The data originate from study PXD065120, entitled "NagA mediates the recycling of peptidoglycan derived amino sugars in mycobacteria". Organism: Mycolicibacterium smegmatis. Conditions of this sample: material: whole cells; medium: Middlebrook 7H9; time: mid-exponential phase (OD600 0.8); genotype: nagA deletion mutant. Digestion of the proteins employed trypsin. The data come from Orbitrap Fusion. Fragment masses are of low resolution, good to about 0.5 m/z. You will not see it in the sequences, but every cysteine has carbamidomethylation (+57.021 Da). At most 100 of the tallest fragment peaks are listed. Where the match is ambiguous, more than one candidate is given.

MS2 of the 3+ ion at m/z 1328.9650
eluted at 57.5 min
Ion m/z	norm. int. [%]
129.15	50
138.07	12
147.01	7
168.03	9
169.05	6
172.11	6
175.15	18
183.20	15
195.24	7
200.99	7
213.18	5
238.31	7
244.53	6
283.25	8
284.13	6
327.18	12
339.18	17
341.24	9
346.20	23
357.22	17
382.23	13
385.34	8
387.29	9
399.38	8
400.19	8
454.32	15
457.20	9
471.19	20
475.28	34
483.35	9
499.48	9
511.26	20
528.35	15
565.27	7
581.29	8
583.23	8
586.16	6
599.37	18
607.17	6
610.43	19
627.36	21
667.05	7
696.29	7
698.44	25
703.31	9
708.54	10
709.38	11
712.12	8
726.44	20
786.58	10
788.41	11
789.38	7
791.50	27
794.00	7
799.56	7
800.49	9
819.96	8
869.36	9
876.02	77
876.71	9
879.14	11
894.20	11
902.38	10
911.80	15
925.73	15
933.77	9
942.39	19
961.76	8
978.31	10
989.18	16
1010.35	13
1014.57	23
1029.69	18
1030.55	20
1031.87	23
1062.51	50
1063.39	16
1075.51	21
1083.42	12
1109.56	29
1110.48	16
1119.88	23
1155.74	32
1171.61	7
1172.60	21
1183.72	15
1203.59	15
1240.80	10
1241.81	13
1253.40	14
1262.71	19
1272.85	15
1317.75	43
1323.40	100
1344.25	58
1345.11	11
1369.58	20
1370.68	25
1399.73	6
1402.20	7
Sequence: KVENGVVTDQIDYLTADEEDRHVVAQANSPTDENGR, 0.98
Molecular formula: C165H262N50O65
Explained intensity: 35%
Bond coverage: 15 of 35
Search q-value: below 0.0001
Species: Mycolicibacterium smegmatis
Precursor neutral mass: 3983.873 Da
Order taken from the database: K1-E3, T8-I11, L14-T15, A16-D17, E18-D20, R21-S29, P30-D32, N34-G35
Fragment assignments:
- 175.15: y1
- 238.31: y4++
- 339.18: b3-H2O
- 346.20: y3
- 357.22: b3
- 457.20: y4-H2O
- 471.19: b4
- 475.28: y4
- 511.26: b5-NH3
- 528.35: b5
- 599.37: a6
- 627.36: b6
- 698.44: a7
- 709.38: b7-NH3
- 726.44: b7
- 788.41: y7
- 789.38: y7 13C
- 799.56: a8
- 876.02: y16++
- 1062.51: y19++
- 1155.74: y21++
- 1171.61: y11-NH3
- 1183.72: b11
- 1262.71: y23++
- 1344.25: y24++